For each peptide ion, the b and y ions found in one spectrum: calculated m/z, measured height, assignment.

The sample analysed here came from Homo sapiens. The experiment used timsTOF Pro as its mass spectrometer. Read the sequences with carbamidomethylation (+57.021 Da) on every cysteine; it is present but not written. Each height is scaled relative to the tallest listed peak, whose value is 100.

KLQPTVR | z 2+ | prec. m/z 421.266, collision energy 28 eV
370.245  41 = b3
375.235  43 = y3
472.288  50 = y4
600.346  63 = y5
667.414  27 = b6
713.430  100 = y6

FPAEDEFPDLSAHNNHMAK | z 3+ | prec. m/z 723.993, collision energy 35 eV
245.128  22 = b2
316.166  10 = b3
349.190  51 = y3
426.201  33 = y7^2
445.208  38 = b4
461.719  32 = y8^2
486.249  14 = y4
505.235  46 = y9^2
560.235  27 = b5
561.777  17 = y10^2
600.292  21 = y5
619.291  15 = y11^2
667.817  91 = y12^2
689.278  24 = b6
714.335  30 = y6
728.823  20 = b13^2
741.351  37 = y13^2
785.844  19 = b14^2
805.873  13 = y14^2
836.346  32 = b7
842.866  16 = b15^2
851.394  100 = y7
863.386  21 = y15^2
911.395  14 = b16^2
922.431  30 = y8
927.907  59 = y16^2
933.399  17 = b8
963.426  69 = y17^2
976.915  30 = b17^2
1009.463  29 = y9
1011.952  30 = y18^2
1012.434  18 = b18^2
1048.426  20 = b9
1122.547  10 = y10
1161.510  31 = b10
1237.574  6 = y11
1248.542  21 = b11
1319.579  9 = b12
1334.627  18 = y12
1684.724  11 = b15

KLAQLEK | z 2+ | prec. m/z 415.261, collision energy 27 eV
276.155  62 = y2
389.239  31 = y3
441.282  38 = b4
517.298  100 = y4
554.366  43 = b5
588.335  34 = y5
701.419  42 = y6

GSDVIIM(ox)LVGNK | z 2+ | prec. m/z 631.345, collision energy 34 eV
260.088  77 = b3
318.177  60 = y3
417.246  89 = y4
472.240  47 = b5
530.330  85 = y5
677.365  59 = y6
732.360  75 = b7
790.449  68 = y7
845.444  100 = b8
903.533  62 = y8
1002.602  52 = y9

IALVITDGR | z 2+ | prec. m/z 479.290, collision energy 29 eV
232.140  10 = y2
298.213  3 = b3
347.167  4 = y3
397.281  3 = b4
448.215  17 = y4
561.299  100 = y5
660.367  41 = y6
773.452  36 = y7
844.489  36 = y8

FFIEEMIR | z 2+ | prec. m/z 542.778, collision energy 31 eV
288.203  8 = y2
295.144  10 = b2
408.228  13 = b3
419.243  22 = y3
537.271  8 = b4
548.286  25 = y4
677.329  72 = y5
790.413  100 = y6
937.481  19 = y7

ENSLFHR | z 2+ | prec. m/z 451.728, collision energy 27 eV
312.178  83 = y2
444.209  49 = b4
459.246  67 = y3
572.330  100 = y4
659.362  58 = y5
728.336  33 = b6
773.405  34 = y6

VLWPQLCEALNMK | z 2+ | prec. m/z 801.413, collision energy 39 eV
399.239  64 = b3
496.292  46 = b4
576.317  48 = y5
705.360  66 = y6
737.434  52 = b6
865.391  43 = y7
1106.533  46 = y9
1203.586  100 = y10

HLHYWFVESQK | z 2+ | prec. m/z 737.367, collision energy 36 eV
251.150  54 = b2
362.203  32 = y3
491.246  29 = y4
551.273  23 = b4
590.314  29 = y5
737.352  100 = b5
737.383  43 = y6
884.420  17 = b6
923.462  22 = y7
983.489  24 = b7
1086.526  3 = y8
1112.531  7 = b8
1223.584  54 = y9
1327.622  32 = b10
1336.668  29 = y10

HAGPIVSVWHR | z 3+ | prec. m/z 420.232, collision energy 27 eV
209.103  60 = b2
312.178  100 = y2
363.178  77 = b4
476.262  41 = b5
498.257  62 = y3
575.330  44 = b6
597.326  47 = y4
662.362  52 = b7
684.358  32 = y5
761.430  45 = b8
783.426  38 = y6

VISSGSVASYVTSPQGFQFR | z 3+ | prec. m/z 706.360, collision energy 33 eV
440.227  93 = y7^2
483.743  96 = y8^2
531.277  47 = b6
597.314  66 = y4
630.346  66 = b7
654.336  62 = y5
782.394  43 = y6
788.415  60 = b9
879.447  100 = y7
951.478  29 = b10
966.479  41 = y8
1067.527  52 = y9
1329.659  73 = y11